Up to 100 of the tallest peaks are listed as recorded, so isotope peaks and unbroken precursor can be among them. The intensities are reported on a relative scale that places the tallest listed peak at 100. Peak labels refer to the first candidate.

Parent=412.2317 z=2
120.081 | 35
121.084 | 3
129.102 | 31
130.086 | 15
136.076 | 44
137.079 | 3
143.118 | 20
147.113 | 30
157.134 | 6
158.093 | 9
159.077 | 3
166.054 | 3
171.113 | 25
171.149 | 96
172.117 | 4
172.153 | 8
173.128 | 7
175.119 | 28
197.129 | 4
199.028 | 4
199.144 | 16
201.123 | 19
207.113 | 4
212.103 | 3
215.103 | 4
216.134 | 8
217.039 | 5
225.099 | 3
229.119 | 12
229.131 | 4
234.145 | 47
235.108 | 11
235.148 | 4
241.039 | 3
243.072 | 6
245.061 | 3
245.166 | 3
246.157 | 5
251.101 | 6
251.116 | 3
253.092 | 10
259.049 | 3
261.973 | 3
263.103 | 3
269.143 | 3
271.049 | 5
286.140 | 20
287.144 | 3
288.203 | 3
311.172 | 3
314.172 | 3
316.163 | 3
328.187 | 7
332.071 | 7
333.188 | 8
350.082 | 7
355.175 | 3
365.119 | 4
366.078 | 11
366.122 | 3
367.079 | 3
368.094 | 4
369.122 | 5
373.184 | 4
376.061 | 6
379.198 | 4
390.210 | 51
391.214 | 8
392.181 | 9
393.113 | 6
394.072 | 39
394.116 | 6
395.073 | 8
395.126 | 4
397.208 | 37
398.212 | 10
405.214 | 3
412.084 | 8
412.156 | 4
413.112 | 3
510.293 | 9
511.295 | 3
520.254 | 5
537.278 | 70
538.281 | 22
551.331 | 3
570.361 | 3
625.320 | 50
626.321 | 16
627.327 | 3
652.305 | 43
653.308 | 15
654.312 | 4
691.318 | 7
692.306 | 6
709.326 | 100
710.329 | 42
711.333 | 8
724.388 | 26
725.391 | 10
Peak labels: 129.102 y1-18, 130.086 y1-17, 136.076 immonium Y, 137.079 immonium Y isotope, 147.113 y1, 171.149 a2, 172.153 a2 isotope, 199.144 b2, 216.134 y2-18, 234.145 y2, 235.148 y2 isotope, 314.172 b3, 328.187 internal-VDI, 379.198 y3-18, 392.181 internal-DIY, 397.208 y3, 398.212 y3 isotope, 510.293 y4, 511.295 y4 isotope, 625.320 y5, 626.321 y5 isotope, 627.327 y5 2nd isotope, 724.388 y6, 725.391 y6 isotope
Top hit: VVDIYSK, 0.99
Mods: none
Elemental formula: C38H62N8O12
Calculated mass: 822.4487 Da
Mass error: +0.2 ppm
Intensity explained: 37%
Backbone bonds with an ion: 6 of 6
Likely co-fragmented peptide: LGDFGSAR (2+, m/z 411.71): 171.113 b2, 175.119 y1, 246.157 y2, 286.140 b3, 333.188 y3, 390.210 y4, 537.278 y5, 652.305 y6, 709.326 y7

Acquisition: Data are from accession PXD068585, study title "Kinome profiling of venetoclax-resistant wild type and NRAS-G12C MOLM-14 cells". Organism of origin: Homo sapiens. The sample: strain: MOLM-14; material: cells; genotype: NRAS G12C; extract: multiplexed kinase inhibitor bead enrichment. Cleavage enzyme: trypsin. Instrument: Q Exactive HF; fragmentation: HCD.